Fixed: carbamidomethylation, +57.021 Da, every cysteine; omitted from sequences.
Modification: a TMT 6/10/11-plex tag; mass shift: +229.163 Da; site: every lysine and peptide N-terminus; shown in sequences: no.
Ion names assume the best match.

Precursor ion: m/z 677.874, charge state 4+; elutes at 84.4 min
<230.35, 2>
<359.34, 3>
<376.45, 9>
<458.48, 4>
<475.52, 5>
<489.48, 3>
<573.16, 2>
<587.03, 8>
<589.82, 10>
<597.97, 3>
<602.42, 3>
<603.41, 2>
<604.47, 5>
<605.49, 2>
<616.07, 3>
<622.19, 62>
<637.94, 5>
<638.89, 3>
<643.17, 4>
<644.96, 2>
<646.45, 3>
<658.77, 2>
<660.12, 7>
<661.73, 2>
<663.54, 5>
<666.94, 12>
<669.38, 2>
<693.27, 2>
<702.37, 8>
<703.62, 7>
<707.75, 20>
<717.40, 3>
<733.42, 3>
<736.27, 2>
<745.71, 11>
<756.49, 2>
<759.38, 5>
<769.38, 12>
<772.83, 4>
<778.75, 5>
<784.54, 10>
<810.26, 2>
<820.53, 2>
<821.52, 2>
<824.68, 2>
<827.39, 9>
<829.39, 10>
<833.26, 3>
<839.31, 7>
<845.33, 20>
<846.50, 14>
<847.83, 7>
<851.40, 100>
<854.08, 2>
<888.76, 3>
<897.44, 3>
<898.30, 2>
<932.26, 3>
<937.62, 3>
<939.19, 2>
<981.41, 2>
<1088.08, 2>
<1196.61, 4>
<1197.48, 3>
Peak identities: y1+ 376.45, y2+ 475.52, y3+ 604.47, y4+ 733.42, y9++ 769.38, y14+++ 707.75, y16+++ 784.54, b4+ 646.45, b5+ 759.38, b8++ 587.03, b12++ 932.26, b15+++ 745.71, y5-NH3+ 829.39, y3+ M+1 605.49
Ranking:
1. ETEGLRQEMSKDLEEVK [99%]
Molecular formula: C107[13C]12H201N26[15N]3O39S; Calculated monoisotopic mass: 2707.4671 Da; Share of listed intensity explained: 22%; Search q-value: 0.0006; Source protein: Apolipoprotein A-I (APOA1, P02647); Location: 102-118; Measured neutral mass: 2707.467 Da; Residues the ladder does not order: T2-E3, R6-E8, M9-D12

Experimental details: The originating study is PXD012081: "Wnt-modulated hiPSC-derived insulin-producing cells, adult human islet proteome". Organism(s): Homo sapiens. Cells and islets lysed, FASP digestion, TMT 11-plex labelling, offline basic pH reversed-phase fractionation into 12 fractions; nanoLC (Accucore C18, 2.5 h gradient) on Orbitrap Fusion with multi-notch SPS-MS3 quantification. Proteins were proteolysed with trypsin. Spectra from Orbitrap Fusion, fragmentation method CID. Low-resolution MS/MS; allow 0.5 m/z on fragment masses.